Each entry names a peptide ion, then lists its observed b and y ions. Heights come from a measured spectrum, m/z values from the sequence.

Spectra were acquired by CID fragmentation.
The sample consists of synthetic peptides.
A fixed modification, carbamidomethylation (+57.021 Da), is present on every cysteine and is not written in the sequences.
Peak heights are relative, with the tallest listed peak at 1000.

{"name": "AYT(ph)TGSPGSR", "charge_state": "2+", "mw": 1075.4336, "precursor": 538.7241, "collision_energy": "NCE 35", "peak_list": [[175.12,30,"y1"],[235.11,170,"b2"],[262.15,10,"y2"],[319.17,40,"y3"],[416.23,1000,"y4"],[421.67,80,"y8^2+"],[503.26,290,"y5"],[517.17,220,"b4"],[560.28,690,"y6"],[574.19,40,"b5"],[661.33,420,"y7"],[758.28,10,"b7"],[815.30,20,"b8"],[842.34,310,"y8"],[902.33,10,"b9"]]}

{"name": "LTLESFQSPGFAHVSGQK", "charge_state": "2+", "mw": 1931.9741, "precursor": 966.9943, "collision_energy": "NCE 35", "peak_list": [[328.22,10,"b3"],[332.19,30,"y3"],[419.22,130,"y4"],[457.27,40,"b4"],[514.27,10,"y10^2+"],[518.29,70,"y5"],[544.30,40,"b5"],[557.79,20,"y11^2+"],[655.35,210,"y6"],[691.37,40,"b6"],[695.35,40,"y13^2+"],[708.35,30,"b13^2+"],[726.39,150,"y7"],[738.87,120,"y14^2+"],[757.89,20,"b14^2+"],[801.40,80,"b15^2+"],[803.39,100,"y15^2+"],[819.42,70,"b7"],[829.91,10,"b16^2+"],[859.93,80,"y16^2+"],[873.46,50,"y8"],[893.94,30,"b17^2+"],[906.46,130,"b8"],[910.45,50,"y17^2+"],[930.48,90,"y9"],[1027.53,1000,"y10"],[1060.53,10,"b10"],[1114.56,580,"y11"],[1207.60,50,"b11"],[1242.62,150,"y12"],[1278.64,50,"b12"],[1389.69,100,"y13"],[1415.70,80,"b13"],[1476.72,120,"y14"],[1514.76,150,"b14"],[1601.80,40,"b15"],[1605.77,20,"y15"],[1658.82,10,"b16"]]}

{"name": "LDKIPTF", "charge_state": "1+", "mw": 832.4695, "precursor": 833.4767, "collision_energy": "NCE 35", "peak_list": [[267.13,10,"y2"],[357.21,210,"b3"],[364.19,140,"y3"],[470.30,1000,"b4"],[477.27,70,"y4"],[567.35,20,"b5"],[605.37,50,"y5"],[668.40,180,"b6"],[720.39,10,"y6"]]}

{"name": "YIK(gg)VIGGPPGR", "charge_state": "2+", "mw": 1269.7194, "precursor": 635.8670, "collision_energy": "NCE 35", "peak_list": [[232.14,20,"y2"],[277.15,50,"b2"],[327.19,80,"y7^2+"],[329.19,50,"y3"],[366.23,20,"b5^2+"],[423.25,10,"b7^2+"],[426.25,370,"y4"],[471.77,190,"b8^2+"],[483.27,390,"y5"],[497.79,810,"y9^2+"],[519.29,420,"b3"],[520.30,70,"b9^2+"],[540.29,1000,"y6"],[548.81,10,"b10^2+"],[554.34,100,"y10^2+"],[618.36,610,"b4"],[653.37,790,"y7"],[731.45,460,"b5"],[752.44,740,"y8"],[788.47,210,"b6"],[845.49,250,"b7"],[942.54,160,"b8"],[994.58,210,"y9"],[1039.59,30,"b9"],[1096.61,20,"b10"]]}

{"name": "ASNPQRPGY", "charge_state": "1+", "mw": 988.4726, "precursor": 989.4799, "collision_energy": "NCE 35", "peak_list": [[336.16,30,"y3"],[370.17,20,"b4"],[492.26,90,"y4"],[498.23,50,"b5"],[620.32,80,"y5"],[654.33,1000,"b6"],[717.37,560,"y6"],[751.38,10,"b7"],[808.41,110,"b8"],[831.41,110,"y7"],[918.44,40,"y8"]]}

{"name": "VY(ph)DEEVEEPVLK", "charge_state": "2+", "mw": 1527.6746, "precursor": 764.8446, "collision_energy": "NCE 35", "peak_list": [[260.20,50,"y2"],[343.11,260,"b2"],[357.71,10,"y6^2+"],[359.27,70,"y3"],[456.32,570,"y4"],[458.13,220,"b3"],[471.76,30,"y8^2+"],[536.28,40,"y9^2+"],[585.36,460,"y5"],[587.17,280,"b4"],[593.80,30,"y10^2+"],[714.40,1000,"y6"],[715.31,240,"y11^2+"],[716.22,590,"b5"],[813.47,820,"y7"],[815.29,440,"b6"],[942.51,360,"y8"],[944.33,250,"b7"],[1071.56,170,"y9"],[1073.37,360,"b8"],[1170.42,20,"b9"],[1186.58,440,"y10"],[1269.49,80,"b10"],[1382.58,160,"b11"],[1429.61,40,"y11"]]}

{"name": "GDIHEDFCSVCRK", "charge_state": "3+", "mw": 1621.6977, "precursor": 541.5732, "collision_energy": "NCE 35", "peak_list": [[281.66,25,"y4^2+"],[325.18,50,"y5^2+"],[405.19,75,"y6^2+"],[407.67,50,"b7^2+"],[423.20,100,"b4"],[463.24,175,"y3"],[478.73,775,"y7^2+"],[487.69,75,"b8^2+"],[536.24,100,"y8^2+"],[552.24,25,"b5"],[562.31,100,"y4"],[600.76,525,"y9^2+"],[649.35,250,"y5"],[660.75,75,"b11^2+"],[667.27,250,"b6"],[669.29,1000,"y10^2+"],[725.83,150,"y11^2+"],[738.80,75,"b12^2+"],[809.38,50,"y6"],[814.34,75,"b7"]]}

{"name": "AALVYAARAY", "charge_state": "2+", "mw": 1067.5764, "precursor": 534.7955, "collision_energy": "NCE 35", "peak_list": [[182.08,340,"y1"],[253.12,320,"y2"],[256.17,270,"b3"],[355.23,390,"b4"],[407.22,20,"y7^2+"],[409.22,380,"y3"],[444.26,250,"b9^2+"],[463.76,120,"y8^2+"],[480.26,280,"y4"],[518.30,270,"b5"],[551.29,350,"y5"],[589.33,220,"b6"],[660.37,190,"b7"],[714.36,1000,"y6"],[813.43,190,"y7"],[816.47,590,"b8"],[887.51,590,"b9"],[926.51,50,"y8"]]}

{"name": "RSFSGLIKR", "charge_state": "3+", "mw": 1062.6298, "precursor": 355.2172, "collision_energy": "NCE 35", "peak_list": [[175.12,320,"y1"],[208.65,210,"y3^2+"],[244.14,50,"b2"],[265.19,150,"y4^2+"],[268.13,30,"b5^2+"],[293.71,180,"y5^2+"],[303.21,730,"y2"],[324.68,30,"b6^2+"],[337.22,170,"y6^2+"],[391.21,150,"b3"],[410.76,40,"y7^2+"],[416.30,1000,"y3"],[445.27,20,"b8^2+"],[454.27,140,"y8^2+"],[478.24,90,"b4"],[529.38,80,"y4"],[535.26,710,"b5"],[586.40,100,"y5"],[648.35,330,"b6"],[673.44,30,"y6"],[761.43,30,"b7"]]}